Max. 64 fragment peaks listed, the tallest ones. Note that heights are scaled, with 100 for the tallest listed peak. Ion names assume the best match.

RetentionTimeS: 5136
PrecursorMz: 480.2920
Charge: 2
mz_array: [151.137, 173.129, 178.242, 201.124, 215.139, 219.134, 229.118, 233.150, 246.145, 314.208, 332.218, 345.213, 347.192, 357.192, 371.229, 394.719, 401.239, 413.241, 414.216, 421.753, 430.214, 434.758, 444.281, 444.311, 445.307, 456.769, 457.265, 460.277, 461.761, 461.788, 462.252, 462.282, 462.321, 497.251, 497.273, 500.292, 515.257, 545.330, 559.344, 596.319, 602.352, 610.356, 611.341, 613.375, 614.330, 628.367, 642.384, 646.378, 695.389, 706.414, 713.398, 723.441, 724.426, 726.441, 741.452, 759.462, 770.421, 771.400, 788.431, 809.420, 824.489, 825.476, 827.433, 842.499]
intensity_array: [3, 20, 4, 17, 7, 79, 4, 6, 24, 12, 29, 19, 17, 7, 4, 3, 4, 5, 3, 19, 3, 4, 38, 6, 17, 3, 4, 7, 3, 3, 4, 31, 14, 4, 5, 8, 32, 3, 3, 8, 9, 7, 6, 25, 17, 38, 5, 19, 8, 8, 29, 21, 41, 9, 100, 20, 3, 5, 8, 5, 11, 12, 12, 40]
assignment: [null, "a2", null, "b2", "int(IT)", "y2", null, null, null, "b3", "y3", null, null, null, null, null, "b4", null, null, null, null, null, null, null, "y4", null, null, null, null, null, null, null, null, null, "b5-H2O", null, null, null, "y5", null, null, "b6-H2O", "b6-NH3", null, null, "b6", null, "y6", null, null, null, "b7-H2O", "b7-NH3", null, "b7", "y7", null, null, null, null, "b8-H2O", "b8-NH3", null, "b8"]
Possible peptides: {"SIISNLITV": "99%"}
Calculated monoisotopic mass: 958.5699 Da; Precursor mass error: -0.5 ppm; Intensity explained: 54%; Cleavages seen: 7 of 8
Likely interfering peptide: GLWGTVVNI/2 at m/z 479.77, with y2 246.145, y3 345.213, b3 357.192, b4 414.216, y4 444.281, y5 545.330, y6 602.352, b6 614.330, b7 713.398, y7 788.431

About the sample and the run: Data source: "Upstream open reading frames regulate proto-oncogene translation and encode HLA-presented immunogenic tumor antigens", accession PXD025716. Species: Homo sapiens. Immunopeptidome study searching for HLA class I ligands derived from upstream open reading frames (uORFs) in malignant and benign tissues to find tumor-associated antigens. This deposit holds only benign CD34-enriched hematopoietic progenitor cells from five donors, each measured in 3 to 5 technical replicate injections. Experimental condition: material: CD34-enriched hematopoietic progenitor cells from mobilized blood; clinical group: benign (no hematological malignancy); extract: HLA class I peptides (W6/32 immunoaffinity); method: nano-LC-MS/MS, Orbitrap Fusion Lumos, CID, positive. The samples were not digested with a protease. Peptides were fragmented with CID.